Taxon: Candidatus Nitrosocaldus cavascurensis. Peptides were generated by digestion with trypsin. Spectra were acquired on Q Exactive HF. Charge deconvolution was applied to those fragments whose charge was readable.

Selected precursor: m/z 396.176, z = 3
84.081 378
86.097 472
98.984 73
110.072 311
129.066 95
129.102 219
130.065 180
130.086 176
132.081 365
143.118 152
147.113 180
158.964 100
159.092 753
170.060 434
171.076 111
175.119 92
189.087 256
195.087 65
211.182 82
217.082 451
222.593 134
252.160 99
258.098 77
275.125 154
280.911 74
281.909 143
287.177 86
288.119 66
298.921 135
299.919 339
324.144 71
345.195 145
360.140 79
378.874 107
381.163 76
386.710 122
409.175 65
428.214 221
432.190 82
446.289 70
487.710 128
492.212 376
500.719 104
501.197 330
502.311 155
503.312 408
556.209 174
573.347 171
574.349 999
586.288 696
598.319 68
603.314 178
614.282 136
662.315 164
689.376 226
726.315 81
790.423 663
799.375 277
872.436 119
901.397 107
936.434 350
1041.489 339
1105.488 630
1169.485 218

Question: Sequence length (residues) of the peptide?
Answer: 9 amino acid residues.

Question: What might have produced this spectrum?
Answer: WHHGIM[+15.9949]M[+15.9949]DK (firm, 99%)

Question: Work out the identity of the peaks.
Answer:
84.081 → immonium K-17
86.097 → immonium L/I
110.072 → immonium H
129.102 → y(1)-18
130.086 → y(1)-17
147.113 → y(1)
159.092 → immonium W
324.144 → b(2)
409.175 → y(3)
432.190 → y(7)^2+
492.212 → y(8)-17^2+
500.719 → y(8)^2+
556.209 → y(4)
662.315 → y(6)-64
726.315 → y(6)
799.375 → y(7)-64
936.434 → y(8)-64

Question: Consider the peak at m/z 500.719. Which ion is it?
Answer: m/z 500.719 is labelled y(8)^2+, which refers to the last 8 residues (HHGIMMDK), charge 2+.

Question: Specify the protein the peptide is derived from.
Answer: Peptide/opine/nickel ABC uptake transporter, substrate-binding protein (NCAV_0776, A0A2K5AQR5), residues 484 to 492.